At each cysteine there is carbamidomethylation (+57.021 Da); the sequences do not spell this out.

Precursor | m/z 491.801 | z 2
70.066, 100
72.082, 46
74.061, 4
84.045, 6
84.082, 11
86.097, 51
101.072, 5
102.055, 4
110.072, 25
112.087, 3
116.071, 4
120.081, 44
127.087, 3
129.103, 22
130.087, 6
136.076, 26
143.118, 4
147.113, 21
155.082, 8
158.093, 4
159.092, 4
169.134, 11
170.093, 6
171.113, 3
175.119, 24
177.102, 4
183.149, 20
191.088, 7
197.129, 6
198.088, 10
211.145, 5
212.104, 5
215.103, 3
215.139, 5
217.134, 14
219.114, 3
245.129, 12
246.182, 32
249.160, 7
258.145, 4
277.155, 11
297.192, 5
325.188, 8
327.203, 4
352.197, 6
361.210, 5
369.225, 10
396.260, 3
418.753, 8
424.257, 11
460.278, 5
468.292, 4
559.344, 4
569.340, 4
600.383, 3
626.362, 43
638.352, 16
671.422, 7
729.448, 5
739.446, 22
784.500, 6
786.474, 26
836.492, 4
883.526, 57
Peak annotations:
70.07,Imm-P
72.08,Imm-V
84.08,Imm-K-NH3
86.10,Imm-L/I
127.09,internal PG-CO
129.10,y1-H2O
130.09,y1-NH3
143.12,internal GL-CO
147.11,y1
155.08,internal PG
169.13,a2
171.11,internal GL
197.13,b2
212.10,internal PGG
215.10,internal VD
246.18,y2
325.19,internal PGGL
327.20,internal GGLV
361.21,y3
396.26,a5
424.26,b5
460.28,y4
559.34,y5
729.45,y7
786.47,y8
836.49,b9
883.53,y9
ID: VPGGLVVDVK - very high, 99%
Explained intensity: 54%; Bond coverage: 8 of 9; Protein match: Ribonuclease J (rnj, A0ABY3YXA4); Taxon: Streptomyces rimosus; Measured neutral mass: 981.587 Da; Order taken from the database: G4-L5

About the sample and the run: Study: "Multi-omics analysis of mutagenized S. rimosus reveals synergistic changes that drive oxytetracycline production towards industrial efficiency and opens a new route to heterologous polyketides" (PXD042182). The sample is from Streptomyces rimosus subsp. rimosus. Sample details: material: cells. The protease here was trypsin. The spectra were recorded on Q Exactive HF. Multiply charged fragments may be listed at their singly charged m/z, since the data were charge-deconvoluted.